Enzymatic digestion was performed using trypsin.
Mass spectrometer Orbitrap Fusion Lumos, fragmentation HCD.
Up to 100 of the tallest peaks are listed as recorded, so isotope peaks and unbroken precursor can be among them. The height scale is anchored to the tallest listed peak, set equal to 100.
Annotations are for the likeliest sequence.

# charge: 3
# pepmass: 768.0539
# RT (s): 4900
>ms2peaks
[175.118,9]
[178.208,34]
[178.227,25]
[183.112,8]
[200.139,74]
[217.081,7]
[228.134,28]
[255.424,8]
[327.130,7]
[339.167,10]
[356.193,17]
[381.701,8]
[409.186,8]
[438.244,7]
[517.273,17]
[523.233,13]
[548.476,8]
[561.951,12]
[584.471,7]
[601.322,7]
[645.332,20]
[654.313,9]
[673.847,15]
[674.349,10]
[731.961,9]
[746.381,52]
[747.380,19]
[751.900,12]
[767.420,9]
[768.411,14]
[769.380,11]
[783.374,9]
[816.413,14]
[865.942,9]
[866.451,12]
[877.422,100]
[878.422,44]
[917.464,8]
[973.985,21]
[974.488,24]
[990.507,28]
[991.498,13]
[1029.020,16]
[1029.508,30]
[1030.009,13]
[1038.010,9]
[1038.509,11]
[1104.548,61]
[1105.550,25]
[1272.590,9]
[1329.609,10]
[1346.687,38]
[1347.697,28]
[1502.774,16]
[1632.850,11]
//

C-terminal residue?
R, arginine.

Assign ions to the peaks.
175.118 y(1); 200.139 a(2); 217.081 SE internal; 228.134 b(2); 339.167 b(3)-NH3; 356.193 b(3); 517.273 y(4); 645.332 y(5); 654.313 b(6)-NH3; 673.847 y(10)^2; 674.349 y(10)^2 M+1; 746.381 y(6); 747.380 y(6) M+1; 816.413 y(13)^2; 865.942 y(14)^2; 866.451 y(14)^2 M+1; 877.422 y(7); 878.422 y(7) M+1; 973.985 y(16)^2; 974.488 y(16)^2 M+1; 990.507 y(8); 1029.508 y(17)-NH3^2; 1030.009 y(17)-NH3^2 M+1; 1038.010 y(17)^2; 1038.509 y(17)^2 M+1; 1104.548 y(9); 1105.550 y(9) M+1; 1346.687 y(10); 1347.697 y(10) M+1; 1502.774 y(12)

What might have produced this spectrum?
NLQSEVEGVK(gg)NIMTQNVER [near certain]

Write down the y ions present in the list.
y1, y4, y5, y6, y7, y8, y9, y10, y12, y13, y14, y16 and y17.

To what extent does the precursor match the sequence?
Calculated m/z: 768.0534; error: +0.7 ppm.

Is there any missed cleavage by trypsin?
The peptide contains none.